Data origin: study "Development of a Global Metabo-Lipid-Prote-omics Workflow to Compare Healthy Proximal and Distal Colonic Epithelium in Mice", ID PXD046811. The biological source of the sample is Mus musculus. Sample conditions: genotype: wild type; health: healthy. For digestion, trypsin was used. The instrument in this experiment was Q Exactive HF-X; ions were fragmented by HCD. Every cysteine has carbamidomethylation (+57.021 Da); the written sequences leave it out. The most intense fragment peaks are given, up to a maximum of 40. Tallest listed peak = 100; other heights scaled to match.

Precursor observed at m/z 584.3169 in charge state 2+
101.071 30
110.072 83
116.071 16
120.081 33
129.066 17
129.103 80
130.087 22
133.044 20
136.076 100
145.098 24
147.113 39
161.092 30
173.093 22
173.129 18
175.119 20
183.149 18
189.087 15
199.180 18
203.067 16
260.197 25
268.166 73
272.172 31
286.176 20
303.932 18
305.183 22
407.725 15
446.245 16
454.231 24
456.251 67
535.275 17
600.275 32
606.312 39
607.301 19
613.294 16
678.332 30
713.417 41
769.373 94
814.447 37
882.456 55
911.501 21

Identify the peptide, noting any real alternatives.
{"ATILYATETGK": "near certain, 99%"}

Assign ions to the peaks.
[(136.076, "Imm-Y"), (769.373, "y7"), (129.103, "y1-H2O"), (268.166, "b3-H2O"), (882.456, "y8"), (147.113, "y1"), (606.312, "y6"), (145.098, "a2"), (305.183, "y3"), (130.087, "y1-NH3"), (173.093, "b2"), (286.176, "b3"), (535.275, "y5")]

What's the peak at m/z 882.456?
The ion y8 gives the peak at m/z 882.456; it corresponds to the last 8 residues (LYATETGK), charge 1+.

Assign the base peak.
That peak, m/z 136.076, is Imm-Y: the immonium ion of tyrosine.

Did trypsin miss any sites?
There are none.